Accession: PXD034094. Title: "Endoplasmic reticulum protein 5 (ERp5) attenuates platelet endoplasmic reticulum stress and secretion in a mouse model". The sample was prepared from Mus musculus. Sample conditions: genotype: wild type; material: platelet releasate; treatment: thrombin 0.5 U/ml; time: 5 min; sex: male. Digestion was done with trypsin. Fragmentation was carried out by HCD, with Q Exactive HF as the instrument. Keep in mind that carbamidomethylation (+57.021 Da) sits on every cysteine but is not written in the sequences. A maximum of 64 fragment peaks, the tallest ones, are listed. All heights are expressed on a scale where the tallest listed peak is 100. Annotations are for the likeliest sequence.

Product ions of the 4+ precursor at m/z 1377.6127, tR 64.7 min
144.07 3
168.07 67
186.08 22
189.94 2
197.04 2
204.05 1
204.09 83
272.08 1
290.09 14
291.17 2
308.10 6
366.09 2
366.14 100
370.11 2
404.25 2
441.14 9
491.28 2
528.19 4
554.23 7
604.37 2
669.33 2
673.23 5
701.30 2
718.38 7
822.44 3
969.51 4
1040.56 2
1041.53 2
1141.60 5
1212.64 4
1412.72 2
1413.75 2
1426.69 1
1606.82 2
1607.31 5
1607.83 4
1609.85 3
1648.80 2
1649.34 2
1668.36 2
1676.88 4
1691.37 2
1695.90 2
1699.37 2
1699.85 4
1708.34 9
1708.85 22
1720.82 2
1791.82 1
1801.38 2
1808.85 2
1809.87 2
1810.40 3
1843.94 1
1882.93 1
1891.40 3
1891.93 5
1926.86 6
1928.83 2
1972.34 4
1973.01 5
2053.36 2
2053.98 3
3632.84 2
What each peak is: none made
Peptide: no reliable match
Measured neutral mass: 5506.422 Da